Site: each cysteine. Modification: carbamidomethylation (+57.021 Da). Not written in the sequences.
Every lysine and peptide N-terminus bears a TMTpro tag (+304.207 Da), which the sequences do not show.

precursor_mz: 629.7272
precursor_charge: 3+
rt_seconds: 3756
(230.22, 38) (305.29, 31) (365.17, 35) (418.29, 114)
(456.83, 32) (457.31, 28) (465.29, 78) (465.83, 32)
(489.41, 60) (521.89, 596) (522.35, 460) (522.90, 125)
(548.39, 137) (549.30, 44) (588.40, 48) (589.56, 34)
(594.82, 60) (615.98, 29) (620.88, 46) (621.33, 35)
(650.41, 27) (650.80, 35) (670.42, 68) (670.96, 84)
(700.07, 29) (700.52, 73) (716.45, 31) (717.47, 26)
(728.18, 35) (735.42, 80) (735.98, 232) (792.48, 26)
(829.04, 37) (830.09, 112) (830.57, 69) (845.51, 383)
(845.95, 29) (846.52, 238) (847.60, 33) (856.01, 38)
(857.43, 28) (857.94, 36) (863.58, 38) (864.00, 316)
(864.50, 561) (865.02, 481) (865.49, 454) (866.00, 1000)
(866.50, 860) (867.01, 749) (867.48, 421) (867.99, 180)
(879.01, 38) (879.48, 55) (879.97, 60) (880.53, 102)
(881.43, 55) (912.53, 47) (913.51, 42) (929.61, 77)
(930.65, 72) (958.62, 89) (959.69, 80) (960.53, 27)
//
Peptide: LAVQELPQRPK - 90%
Modified residues: only the fixed ones | Calculated mass: 1886.1599 Da | Share of listed intensity explained: 19% | Source protein: Phosphohistidine phosphatase SixA (KY5_1713c, A0A291Q4R7) | Stretches of unproven order: P7-R9, P10-K11
Ion assignments: 548.39 is y2, 929.61 is y5, 465.29 is y5++, 521.89 is y6++, 650.41 is y8++, 700.07 is y9++, 735.42 is y10++, 418.29 is b1, 489.41 is b2, 588.40 is b3, 716.45 is b4, 845.51 is b5, 958.62 is b6, 670.42 is b9++, 549.30 is y2 iso1

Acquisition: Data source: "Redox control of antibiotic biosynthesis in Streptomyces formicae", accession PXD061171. Sample from Streptomyces formicae. Experimental condition: material: whole-cell biomass; medium: SFM agar; time: 5 days growth. Cleavage enzyme: trypsin. Instrument and fragmentation method: Orbitrap Eclipse, CID. The fragment scans are low resolution (about ±0.5 m/z).